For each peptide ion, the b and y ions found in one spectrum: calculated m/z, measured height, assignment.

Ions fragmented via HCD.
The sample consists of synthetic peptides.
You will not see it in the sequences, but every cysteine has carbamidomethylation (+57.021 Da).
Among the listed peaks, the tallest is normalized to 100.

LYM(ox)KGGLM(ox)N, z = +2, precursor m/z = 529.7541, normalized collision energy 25
133.06	26	y1
277.15	37	b2
280.10	16	y2
390.21	1	b7²⁺
391.68	4	y7²⁺
393.18	3	y3
424.19	11	b3
463.73	34	b8²⁺
473.21	51	y8²⁺
507.22	9	y5
552.29	3	b4
609.31	1	b5
635.32	24	y6
666.33	5	b6
779.41	16	b7
782.35	100	y7
926.45	17	b8
945.42	23	y8

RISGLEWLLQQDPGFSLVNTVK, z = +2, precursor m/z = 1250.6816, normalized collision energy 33
147.11	7	y1
246.18	7	y2
347.23	11	y3
461.27	20	y4
527.33	5	b5
560.34	8	y5
656.37	22	b6
673.42	4	y6
760.46	6	y7
842.45	10	b7
907.52	3	y8
914.47	4	b16²⁺
955.54	18	b8
1061.60	49	y10
1068.62	24	b9
1196.68	18	b10
1324.74	12	b11
1439.76	100	b12
1593.84	3	b14
1740.91	7	b15
1827.94	2	b16
1941.02	3	b17

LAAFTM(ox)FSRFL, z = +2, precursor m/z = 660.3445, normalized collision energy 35
132.10	20	y1
185.13	100	b2
256.17	53	b3
279.17	7	y2
408.71	4	y6²⁺
435.27	10	y3
459.23	7	y7²⁺
504.28	3	b5
522.30	19	y4
532.77	4	y8²⁺
594.80	3	b10²⁺
669.37	49	y5
816.41	27	y6
917.45	46	y7
1041.52	5	b9
1064.52	20	y8
1135.56	20	y9
1206.60	8	y10

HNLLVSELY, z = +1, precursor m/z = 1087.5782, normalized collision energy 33
182.08	1	y1
252.11	100	b2
295.17	3	y2
365.19	96	b3
478.28	83	b4
577.35	42	b5
664.38	9	b6
793.42	18	b7
906.50	10	b8

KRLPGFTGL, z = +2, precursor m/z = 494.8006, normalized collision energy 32
132.10	60	y1
189.12	100	y2
276.68	5	b5²⁺
285.20	23	b2
290.17	36	y3
350.22	27	b6²⁺
398.29	23	b3
400.74	39	b7²⁺
429.25	55	b8²⁺
437.24	2	y4
552.36	33	b5
591.31	15	y6
699.43	78	b6
704.40	5	y7
800.48	22	b7
857.50	29	b8
860.50	8	y8

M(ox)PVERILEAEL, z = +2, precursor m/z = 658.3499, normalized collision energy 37
132.10	100	y1
245.10	27	b2
261.14	16	y2
315.16	14	b5²⁺
332.18	6	y3
344.16	27	b3
371.70	16	b6²⁺
428.24	25	b7²⁺
473.21	6	b4
492.76	61	b8²⁺
528.28	18	b9²⁺
592.80	8	b10²⁺
629.31	24	b5
742.39	22	b6
843.49	29	y7
855.48	33	b7
972.54	67	y8
984.52	84	b8
1055.56	59	b9
1071.60	67	y9
1168.66	88	y10
1184.60	27	b10

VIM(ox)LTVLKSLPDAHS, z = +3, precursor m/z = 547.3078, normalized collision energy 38
106.05	4	y1
213.16	39	b2
243.11	66	y2
263.62	9	y5²⁺
314.15	44	y3
360.20	25	b3
427.72	5	y8²⁺
429.17	8	y4
473.28	3	b4
484.26	5	y9²⁺
526.23	100	y5
533.80	4	y10²⁺
574.33	10	b5
584.32	9	y11²⁺
639.31	15	y6
640.86	6	y12²⁺
714.38	7	y13²⁺
726.34	30	y7
770.92	1	y14²⁺
854.44	24	y8
967.52	19	y9
1066.59	8	y10
1167.64	8	y11
1280.72	1	y12

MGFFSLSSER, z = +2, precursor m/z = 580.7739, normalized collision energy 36
175.12	29	y1
189.07	34	b2
304.16	2	y2
336.14	32	b3
391.19	7	y3
478.23	32	y4
591.31	30	y5
678.34	100	y6
825.41	83	y7
972.48	14	y8
1029.50	48	y9